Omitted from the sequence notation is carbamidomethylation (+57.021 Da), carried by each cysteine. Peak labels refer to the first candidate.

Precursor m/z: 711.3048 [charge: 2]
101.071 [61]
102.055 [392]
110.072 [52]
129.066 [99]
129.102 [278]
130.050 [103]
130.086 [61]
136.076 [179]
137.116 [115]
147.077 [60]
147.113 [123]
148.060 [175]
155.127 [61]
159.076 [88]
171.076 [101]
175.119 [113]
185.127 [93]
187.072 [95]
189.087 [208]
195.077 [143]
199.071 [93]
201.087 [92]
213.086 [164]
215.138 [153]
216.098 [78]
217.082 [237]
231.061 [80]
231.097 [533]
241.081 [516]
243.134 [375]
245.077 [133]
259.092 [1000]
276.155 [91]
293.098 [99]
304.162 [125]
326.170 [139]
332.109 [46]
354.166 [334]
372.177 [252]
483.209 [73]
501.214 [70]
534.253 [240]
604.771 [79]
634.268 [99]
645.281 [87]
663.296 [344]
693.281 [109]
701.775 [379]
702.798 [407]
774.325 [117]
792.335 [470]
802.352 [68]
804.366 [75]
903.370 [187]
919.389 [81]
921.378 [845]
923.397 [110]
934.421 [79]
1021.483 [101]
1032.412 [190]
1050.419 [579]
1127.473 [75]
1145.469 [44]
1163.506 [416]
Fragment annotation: y1 +K = 147.113, y2 +E = 276.155, y4 +EE = 534.253, y5 +E = 663.296, y6 +E = 792.335, y7 +E = 921.378, y8 +E = 1050.419, y9 +I = 1163.506, y1-18 = 129.102, y1-17 = 130.086, y5-18 = 645.281, y6-18 = 774.325, y7-18 = 903.370, y8-18 = 1032.412, prec-17(2+) = 702.798, Imm-Q = 101.071, Imm-E = 102.055
Candidates, best first: {"(carb)-SQIEEEEEEEK": "99%"}
Molecular formula: C56H88N14O29
Theoretical neutral mass: 1420.5842 Da
Precursor mass error: +7.7 ppm
Matched intensity: 39%
Bond coverage: 8 of 10
Residues whose order the peaks leave open: S1-Q2

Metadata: The sample under study is from Homo sapiens. Sample conditions: material: prostate tissue (FFPE radical prostatectomy); extract: whole cell protein extract, SAX fractionated; method: Super-SILAC spike-in reference, Q Exactive. Frag. method: HCD.